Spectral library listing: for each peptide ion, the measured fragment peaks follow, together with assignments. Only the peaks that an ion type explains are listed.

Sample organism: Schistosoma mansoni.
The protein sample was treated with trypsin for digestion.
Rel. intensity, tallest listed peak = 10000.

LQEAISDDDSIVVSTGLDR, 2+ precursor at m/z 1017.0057
1478.696[10000] y_14; 242.150[2415] b_2; 648.331[2178] y_6; 1591.769[2108] y_15; 846.464[2002] y_8
1662.806[1738] y_16; 1046.579[1711] y_10; 747.397[1616] y_7; 442.229[1392] b_4; 1391.657[1323] y_13
1276.631[1142] y_12; 175.119[1050] y_1; 371.193[1023] b_3; 329.146[734] int(QEA); 1460.687[717] y_14-H2O
314.171[589] int(EAI); 1791.828[538] y_17; 959.550[497] y_9; 1161.613[406] y_11; 425.203[333] b_4-NH3
225.124[314] b_2-NH3; 201.086[237] int(EA); 258.109[231] int(QE); 460.250[215] y_4
ID confidence: firm, 99%

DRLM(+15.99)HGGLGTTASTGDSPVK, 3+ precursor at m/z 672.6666
783.358[10000] b_7; 147.113[9067] y_1; 861.426[6130] y_9; 790.390[5448] y_8; 430.265[4706] y_4
343.234[4152] y_3; 962.466[4049] y_10; 726.333[3967] b_6; 703.356[3125] y_7; 1036.497[3044] b_10-H2O
953.462[2726] b_9; 602.317[2082] y_6; 246.180[1935] y_2
ID confidence: firm, 99%

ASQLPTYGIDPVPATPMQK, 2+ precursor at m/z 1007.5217
772.403[10000] y_7; 968.524[7856] y_9; 503.265[6807] y_4; 1614.821[3625] y_15; 1083.551[2371] y_10
647.305[2334] int(PTYGID); 287.135[2200] b_3; 1253.656[1648] y_12; 269.125[1466] b_3-H2O; 604.311[1149] y_5
754.394[1136] y_7-H2O; 1416.712[878] y_13; 400.219[798] b_4; 357.158[733] int(PMQ); 419.193[672] int(PTYG)
449.204[636] int(YGID); 275.172[534] y_2; 532.278[526] int(PTYGI); 258.145[490] y_2-NH3; 270.145[473] int(PAT)
344.161[457] int(PTY-H2O); 626.296[437] int(PATPMQ); 199.108[435] int(PT); 181.097[417] int(PT-H2O); 141.065[387] b_2-H2O
761.382[352] b_7; 171.113[352] int(GI); 372.226[333] a_4; 362.171[328] int(PTY); 1596.797[286] y_15-H2O
242.150[280] int(QL); 216.098[279] int(SQ); 257.161[252] y_2-H2O; 147.112[239] y_1; 675.350[216] y_6
214.155[192] int(QL-CO); 744.355[189] b_7-NH3; 159.077[178] b_2; 871.467[176] y_8; 197.129[170] int(PV)
466.266[163] int(PVPAT); 229.101[162] int(PM); 913.479[155] b_9-H2O; 334.177[143] int(YGI)
ID confidence: firm, 99%

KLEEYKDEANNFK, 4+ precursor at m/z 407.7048
129.102[10000] y_1-H2O; 136.076[3245] Y immonium; 120.081[3027] F immonium; 130.086[2720] y_1-NH3; 147.113[2549] y_1
294.181[1855] y_2; 663.336[1162] b_5; 371.229[1108] b_3; 522.268[791] y_4; 242.187[726] b_2
391.198[682] y_3-NH3; 353.219[648] b_3-H2O; 500.274[521] b_4; 505.242[370] y_4-NH3; 224.176[258] b_2-H2O
225.160[255] b_2-NH3; 422.156[235] int(EEY)
ID confidence: firm, 99%